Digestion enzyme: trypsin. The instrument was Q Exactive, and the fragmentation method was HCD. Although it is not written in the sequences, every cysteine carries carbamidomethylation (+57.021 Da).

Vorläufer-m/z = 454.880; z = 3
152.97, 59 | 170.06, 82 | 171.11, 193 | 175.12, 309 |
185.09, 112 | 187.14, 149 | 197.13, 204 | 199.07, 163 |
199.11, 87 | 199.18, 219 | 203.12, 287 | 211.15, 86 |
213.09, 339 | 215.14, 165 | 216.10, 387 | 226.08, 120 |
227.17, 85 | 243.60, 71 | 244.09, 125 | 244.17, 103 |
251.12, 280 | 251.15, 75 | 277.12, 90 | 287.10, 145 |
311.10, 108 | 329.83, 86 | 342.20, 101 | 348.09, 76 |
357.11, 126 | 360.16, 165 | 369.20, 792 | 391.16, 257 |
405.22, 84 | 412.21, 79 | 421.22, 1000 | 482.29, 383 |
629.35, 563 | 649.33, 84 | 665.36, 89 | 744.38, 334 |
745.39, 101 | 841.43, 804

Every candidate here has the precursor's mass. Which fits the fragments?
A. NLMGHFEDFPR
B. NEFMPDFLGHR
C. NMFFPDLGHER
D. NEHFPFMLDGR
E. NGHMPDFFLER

Choice B (NEFMPDFLGHR). The counts of b and y ions that match are 1 for A, 9 for B, 2 for C, 2 for D and 1 for E.

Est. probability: 99%
Peak labels:
421.22  y7^2
841.43  y7
369.20  y3
629.35  y5
216.10  a2
482.29  y4
213.09  PD internal
744.38  y6
175.12  y1
391.16  b3
171.11  LG internal
360.16  PDF internal
244.09  b2
226.08  b2-18
185.09  PD-28 internal
277.12  EF internal
412.21  y7-18^2